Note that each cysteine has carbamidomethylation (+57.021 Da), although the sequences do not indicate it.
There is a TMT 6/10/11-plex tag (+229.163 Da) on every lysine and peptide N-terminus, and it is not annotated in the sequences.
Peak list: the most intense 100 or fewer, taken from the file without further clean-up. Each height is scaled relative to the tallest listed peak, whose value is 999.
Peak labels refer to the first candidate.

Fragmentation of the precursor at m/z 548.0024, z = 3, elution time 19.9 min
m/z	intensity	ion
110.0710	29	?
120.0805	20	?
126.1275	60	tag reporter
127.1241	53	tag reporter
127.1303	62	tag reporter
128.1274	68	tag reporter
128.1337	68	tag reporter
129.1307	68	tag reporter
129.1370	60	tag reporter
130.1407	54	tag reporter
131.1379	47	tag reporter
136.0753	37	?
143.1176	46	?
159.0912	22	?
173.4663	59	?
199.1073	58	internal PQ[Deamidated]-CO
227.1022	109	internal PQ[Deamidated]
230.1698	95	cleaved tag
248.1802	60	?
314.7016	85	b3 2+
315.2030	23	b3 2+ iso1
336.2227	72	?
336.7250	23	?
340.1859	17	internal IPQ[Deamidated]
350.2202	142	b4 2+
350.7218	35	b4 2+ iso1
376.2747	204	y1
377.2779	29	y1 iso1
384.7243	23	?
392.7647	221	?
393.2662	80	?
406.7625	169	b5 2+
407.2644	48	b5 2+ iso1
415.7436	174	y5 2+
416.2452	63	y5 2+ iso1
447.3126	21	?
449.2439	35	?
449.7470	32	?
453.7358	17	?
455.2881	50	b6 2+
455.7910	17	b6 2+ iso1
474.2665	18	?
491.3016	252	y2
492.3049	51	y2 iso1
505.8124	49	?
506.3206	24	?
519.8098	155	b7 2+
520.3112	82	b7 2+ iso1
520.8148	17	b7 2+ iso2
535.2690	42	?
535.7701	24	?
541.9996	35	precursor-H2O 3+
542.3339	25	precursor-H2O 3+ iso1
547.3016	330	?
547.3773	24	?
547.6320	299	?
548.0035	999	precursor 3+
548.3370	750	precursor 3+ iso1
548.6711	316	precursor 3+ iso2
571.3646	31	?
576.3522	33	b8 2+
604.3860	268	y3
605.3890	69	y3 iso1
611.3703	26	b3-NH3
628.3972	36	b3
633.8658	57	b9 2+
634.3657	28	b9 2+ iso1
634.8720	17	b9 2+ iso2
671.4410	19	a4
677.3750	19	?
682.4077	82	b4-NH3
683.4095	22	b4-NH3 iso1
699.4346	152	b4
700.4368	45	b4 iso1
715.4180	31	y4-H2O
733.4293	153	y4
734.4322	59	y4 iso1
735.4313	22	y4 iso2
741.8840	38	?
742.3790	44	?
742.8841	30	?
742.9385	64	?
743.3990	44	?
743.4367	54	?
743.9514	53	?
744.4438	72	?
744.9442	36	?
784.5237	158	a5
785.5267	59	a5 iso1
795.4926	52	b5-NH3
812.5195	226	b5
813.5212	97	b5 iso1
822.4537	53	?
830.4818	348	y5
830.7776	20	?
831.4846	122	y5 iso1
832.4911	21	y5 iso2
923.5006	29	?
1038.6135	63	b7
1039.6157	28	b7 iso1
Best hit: RIEAIPQ[Deamidated]IDK, 99%
Modifications: deamidation on Q7
Monoisotopic mass: 1640.9867 Da
Precursor error: -0.8 ppm
Neutral mass: 1640.985 Da
Order taken from the database: R1-E3

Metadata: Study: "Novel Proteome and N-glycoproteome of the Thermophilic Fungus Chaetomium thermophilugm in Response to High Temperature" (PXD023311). The sample is from Thermochaetoides thermophila. Sample conditions: strain: CGMCC 3.17990; material: mycelium; medium: CCM medium; time: 3 days growth; temperature: 30, 50 and 55 °C mixed in one TMT set; fraction: 1. For digestion, trypsin was used. The peptide ions were fragmented by HCD; the mass spectrometer was Q Exactive Plus.